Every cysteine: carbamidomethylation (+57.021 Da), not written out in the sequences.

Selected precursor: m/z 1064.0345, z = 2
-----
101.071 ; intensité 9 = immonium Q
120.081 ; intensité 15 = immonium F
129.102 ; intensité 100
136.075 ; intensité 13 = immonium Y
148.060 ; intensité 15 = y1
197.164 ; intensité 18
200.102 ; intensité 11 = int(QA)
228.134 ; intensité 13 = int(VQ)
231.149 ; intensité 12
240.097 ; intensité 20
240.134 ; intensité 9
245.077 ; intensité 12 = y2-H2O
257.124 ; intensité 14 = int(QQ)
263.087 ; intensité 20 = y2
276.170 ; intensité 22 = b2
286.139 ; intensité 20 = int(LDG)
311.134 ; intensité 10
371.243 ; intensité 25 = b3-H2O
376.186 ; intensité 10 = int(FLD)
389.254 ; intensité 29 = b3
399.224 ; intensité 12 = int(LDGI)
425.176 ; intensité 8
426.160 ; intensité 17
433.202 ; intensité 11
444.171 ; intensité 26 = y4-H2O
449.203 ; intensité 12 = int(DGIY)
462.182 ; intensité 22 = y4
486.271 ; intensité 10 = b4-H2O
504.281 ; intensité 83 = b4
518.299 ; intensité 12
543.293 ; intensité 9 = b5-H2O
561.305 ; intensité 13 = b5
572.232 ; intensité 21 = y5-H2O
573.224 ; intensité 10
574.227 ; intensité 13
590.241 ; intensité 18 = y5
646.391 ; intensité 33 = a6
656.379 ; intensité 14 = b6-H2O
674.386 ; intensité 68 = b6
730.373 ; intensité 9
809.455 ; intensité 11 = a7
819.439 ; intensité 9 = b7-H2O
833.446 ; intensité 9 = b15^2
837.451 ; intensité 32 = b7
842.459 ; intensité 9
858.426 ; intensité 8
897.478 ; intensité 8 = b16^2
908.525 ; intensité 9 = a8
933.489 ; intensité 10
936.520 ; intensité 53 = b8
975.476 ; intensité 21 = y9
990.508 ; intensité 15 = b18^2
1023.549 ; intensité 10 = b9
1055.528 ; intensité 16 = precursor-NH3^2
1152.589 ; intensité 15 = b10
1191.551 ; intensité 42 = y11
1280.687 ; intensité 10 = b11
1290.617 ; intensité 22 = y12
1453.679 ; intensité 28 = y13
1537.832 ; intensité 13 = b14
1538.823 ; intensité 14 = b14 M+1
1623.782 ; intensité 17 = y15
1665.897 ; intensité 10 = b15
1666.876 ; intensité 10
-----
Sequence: KFLDGIYVSEKGTVQQADE
Confidence: 0.99
Chemical formula: C94H147N23O33 | Monoisotopic mass: 2126.0532 Da | Precursor error: +0.6 ppm | Matched intensity: 77% | Backbone bonds with an ion: 15 of 18 | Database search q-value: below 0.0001 | Taxon: Homo sapiens | Neutral mass: 2126.054 Da | Order taken from the database: K1-F2, G12-V14

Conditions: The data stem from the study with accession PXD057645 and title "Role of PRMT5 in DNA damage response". The sample was sourced from Homo sapiens. Proteins were digested with trypsin. How were the spectra acquired? On Orbitrap Exploris 240, using HCD.